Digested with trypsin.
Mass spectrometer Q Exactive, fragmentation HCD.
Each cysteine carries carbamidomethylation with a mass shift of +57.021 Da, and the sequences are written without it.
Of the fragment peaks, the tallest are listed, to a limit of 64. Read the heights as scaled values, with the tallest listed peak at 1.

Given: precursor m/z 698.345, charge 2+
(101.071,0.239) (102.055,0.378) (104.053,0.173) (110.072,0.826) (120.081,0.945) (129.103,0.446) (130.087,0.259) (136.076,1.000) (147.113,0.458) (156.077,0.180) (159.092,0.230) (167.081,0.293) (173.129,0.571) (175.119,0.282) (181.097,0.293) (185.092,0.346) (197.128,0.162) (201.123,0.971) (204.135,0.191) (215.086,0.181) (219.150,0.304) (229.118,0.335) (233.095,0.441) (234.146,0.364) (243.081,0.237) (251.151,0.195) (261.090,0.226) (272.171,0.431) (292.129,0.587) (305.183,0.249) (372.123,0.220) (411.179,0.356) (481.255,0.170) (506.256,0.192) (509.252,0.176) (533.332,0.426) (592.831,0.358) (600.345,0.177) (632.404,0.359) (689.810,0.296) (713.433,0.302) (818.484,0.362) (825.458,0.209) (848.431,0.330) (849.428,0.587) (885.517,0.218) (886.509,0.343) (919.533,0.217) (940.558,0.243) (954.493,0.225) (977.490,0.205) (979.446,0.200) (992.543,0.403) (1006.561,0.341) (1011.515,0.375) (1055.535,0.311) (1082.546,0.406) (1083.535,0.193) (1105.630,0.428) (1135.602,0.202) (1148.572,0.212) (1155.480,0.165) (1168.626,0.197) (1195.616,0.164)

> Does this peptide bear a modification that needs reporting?
None to report.

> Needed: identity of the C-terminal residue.
Lysine, symbol K.

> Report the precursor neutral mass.
1394.675 Da, the result of (m/z minus 1.00728) times 2.

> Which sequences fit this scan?
EMESTWVSLVSK (99%)

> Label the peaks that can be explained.
| m/z | ion |
|---|---|
| 102.055 | a1 |
| 104.053 | immonium M |
| 129.103 | y1-H2O |
| 130.087 | y1-NH3 |
| 147.113 | y1 |
| 159.092 | immonium W |
| 233.095 | a2 |
| 234.146 | y2 |
| 243.081 | b2-H2O |
| 261.090 | b2 |
| 372.123 | b3-H2O |
| 533.332 | y5 |
| 632.404 | y6 |
| 818.484 | y7 |
| 919.533 | y8 |
| 1006.561 | y9 |
| 1135.602 | y10 |

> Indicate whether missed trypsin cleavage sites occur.
Missed sites: 0.

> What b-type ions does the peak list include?
b2.

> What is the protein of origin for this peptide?
Pre-mRNA-splicing factor SPF27 (BCAS2, A0A8V1A7U7, Gallus gallus), residues 270 to 281; number of other genes with the same peptide: 1.

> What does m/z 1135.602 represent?
At m/z 1135.602 the ion is y10, which denotes the last 10 residues (ESTWVSLVSK), charge 1+.